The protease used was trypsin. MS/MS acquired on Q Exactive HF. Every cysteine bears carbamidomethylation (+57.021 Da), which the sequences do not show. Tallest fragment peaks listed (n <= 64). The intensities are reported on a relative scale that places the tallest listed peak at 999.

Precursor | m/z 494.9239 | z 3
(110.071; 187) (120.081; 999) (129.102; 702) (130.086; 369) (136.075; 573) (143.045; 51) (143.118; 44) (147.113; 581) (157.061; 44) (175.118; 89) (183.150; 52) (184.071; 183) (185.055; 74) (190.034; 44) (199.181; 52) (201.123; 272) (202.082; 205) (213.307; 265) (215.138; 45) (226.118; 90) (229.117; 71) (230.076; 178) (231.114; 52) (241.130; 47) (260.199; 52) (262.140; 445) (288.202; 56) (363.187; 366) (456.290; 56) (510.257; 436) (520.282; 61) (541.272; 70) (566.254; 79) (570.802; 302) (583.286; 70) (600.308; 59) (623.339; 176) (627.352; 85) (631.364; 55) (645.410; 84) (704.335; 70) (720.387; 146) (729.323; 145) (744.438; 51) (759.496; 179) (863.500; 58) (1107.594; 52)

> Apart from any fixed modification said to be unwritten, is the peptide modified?
None.

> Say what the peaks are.
147.113 (y1), 262.140 (y2), 363.187 (y3), 510.257 (y4), 623.339 (y5), 720.387 (y6), 520.282 (y8 2+), 570.802 (y9 2+), 627.352 (y10 2+), 230.076 (b2), 600.308 (b5), 129.102 (y1-H2O), 130.086 (y1-NH3), 583.286 (b5-NH3), 202.082 (a2), 201.123 (internal DL-CO), 215.138 (internal LT), 229.117 (internal DL), 120.081 (immonium F), 136.075 (immonium Y)

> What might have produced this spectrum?
NDLTRYPLFTDK
Confidence: very strong

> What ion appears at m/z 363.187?
The peak at m/z 363.187 is the ion y3, which here means the last 3 residues (TDK), charge 1+.

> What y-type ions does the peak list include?
y1, y2, y3, y4, y5, y6, y8, y9 and y10.

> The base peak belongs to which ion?
m/z 120.081, ion immonium F, the immonium ion of phenylalanine.